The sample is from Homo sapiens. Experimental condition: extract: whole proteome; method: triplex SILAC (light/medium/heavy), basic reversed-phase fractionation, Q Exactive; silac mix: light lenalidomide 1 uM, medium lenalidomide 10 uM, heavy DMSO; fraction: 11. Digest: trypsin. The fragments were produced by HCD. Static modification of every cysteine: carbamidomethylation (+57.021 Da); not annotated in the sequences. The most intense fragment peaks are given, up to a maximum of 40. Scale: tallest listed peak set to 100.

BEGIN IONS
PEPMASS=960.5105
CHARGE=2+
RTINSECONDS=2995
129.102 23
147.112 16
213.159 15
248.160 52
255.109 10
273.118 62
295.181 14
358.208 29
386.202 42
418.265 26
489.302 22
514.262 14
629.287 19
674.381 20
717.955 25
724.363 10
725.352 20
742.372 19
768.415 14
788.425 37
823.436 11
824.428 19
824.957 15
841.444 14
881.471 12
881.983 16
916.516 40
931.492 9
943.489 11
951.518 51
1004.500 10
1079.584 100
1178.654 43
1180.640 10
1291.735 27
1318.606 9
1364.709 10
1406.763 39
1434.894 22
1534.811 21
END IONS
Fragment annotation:
129.102  y1-H2O
147.112  y1
213.159  int(LV)
248.160  y2
255.109  b3-H2O
273.118  b3
358.208  a4
386.202  b4
418.265  y4
489.302  y5
514.262  b5
629.287  b6
674.381  y7
724.363  b7-H2O
725.352  b7-NH3
742.372  b7
788.425  y8
823.436  b8-H2O
841.444  b8
881.471  y16^2+
916.516  y9
1004.500  b9
1079.584  y10
1178.654  y11
1291.735  y12
1406.763  y13
1534.811  y14
Ranking:
#1 ASNLQDLVYKNGQAGITK (99%)
Modified residues: none
Monoisotopic mass: 1919.0112 Da
Matched intensity: 77%
Bonds covered: 14 of 17
Protein: Structural maintenance of chromosomes protein 2 (SMC2, O95347)
Position in protein: 59-76
Observed mass: 1919.006 Da
Residues whose order the peaks leave open: A1-S2, G12-Q13, G15-I16